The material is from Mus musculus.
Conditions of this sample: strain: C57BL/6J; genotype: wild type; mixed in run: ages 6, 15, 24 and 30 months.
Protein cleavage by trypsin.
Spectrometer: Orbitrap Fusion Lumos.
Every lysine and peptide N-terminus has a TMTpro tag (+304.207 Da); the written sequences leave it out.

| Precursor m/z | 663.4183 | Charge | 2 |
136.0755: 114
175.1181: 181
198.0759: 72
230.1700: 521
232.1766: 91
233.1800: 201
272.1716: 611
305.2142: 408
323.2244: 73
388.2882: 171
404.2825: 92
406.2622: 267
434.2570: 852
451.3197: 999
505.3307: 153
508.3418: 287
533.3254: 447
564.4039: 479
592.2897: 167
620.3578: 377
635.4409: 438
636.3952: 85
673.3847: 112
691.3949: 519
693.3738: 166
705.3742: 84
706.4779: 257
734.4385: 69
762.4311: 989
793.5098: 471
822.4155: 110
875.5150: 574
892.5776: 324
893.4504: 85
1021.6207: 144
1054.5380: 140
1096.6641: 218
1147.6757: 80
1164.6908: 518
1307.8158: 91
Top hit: EVSAALK, confident
Modified residues: only the fixed ones
Elemental formula: C47[13C]14H106N10[15N]4O17
Explained intensity: 64%
Bonds covered: 6 of 6
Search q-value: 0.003
Precursor neutral mass: 1324.822 Da
Residues the ladder does not order: none
Assignments:
| m/z | ion |
|---|---|
| 305.2142 | intact tag |
| 406.2622 | a1 |
| 434.2570 | b1 |
| 451.3197 | y1 |
| 505.3307 | a2 |
| 533.3254 | b2 |
| 564.4039 | y2 |
| 620.3578 | b3 |
| 635.4409 | y3 |
| 673.3847 | b4-H2O |
| 691.3949 | b4 |
| 706.4779 | y4 |
| 734.4385 | a5 |
| 762.4311 | b5 |
| 793.5098 | y5 |
| 875.5150 | b6 |
| 892.5776 | y6 |